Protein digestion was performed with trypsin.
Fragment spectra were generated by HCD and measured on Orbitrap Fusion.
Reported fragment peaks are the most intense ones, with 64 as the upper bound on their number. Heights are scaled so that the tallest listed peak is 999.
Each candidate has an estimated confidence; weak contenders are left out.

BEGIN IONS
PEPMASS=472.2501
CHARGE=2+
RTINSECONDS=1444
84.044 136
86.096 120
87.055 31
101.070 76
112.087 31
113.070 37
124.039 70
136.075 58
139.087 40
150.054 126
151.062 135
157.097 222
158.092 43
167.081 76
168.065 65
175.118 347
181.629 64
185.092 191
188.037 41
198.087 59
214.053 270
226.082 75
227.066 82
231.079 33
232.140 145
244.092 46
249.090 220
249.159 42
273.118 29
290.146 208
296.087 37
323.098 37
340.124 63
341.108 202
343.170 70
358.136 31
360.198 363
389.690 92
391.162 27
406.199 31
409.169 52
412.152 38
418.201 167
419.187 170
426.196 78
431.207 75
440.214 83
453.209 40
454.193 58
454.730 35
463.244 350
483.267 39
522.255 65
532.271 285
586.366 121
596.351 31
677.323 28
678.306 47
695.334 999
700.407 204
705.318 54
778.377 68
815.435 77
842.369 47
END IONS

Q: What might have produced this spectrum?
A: {"QDNLIQGR": "confident, 99%"}

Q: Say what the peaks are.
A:
84.044 → imm. Q-NH3
86.096 → imm. L/I
87.055 → imm. N
101.070 → a1
112.087 → imm. R-NH3
158.092 → y1-NH3
175.118 → y1
226.082 → b2-H2O
227.066 → b2-NH3
232.140 → y2
244.092 → b2
340.124 → b3-H2O
341.108 → b3-NH3
343.170 → y3-NH3
358.136 → b3
360.198 → y3
453.209 → b4-H2O
454.193 → b4-NH3
463.244 → prec-H2O^2
586.366 → y5
695.334 → b6-NH3
700.407 → y6
815.435 → y7

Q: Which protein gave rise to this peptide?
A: AMP deaminase (AMPD, O80452), residues 482 to 489.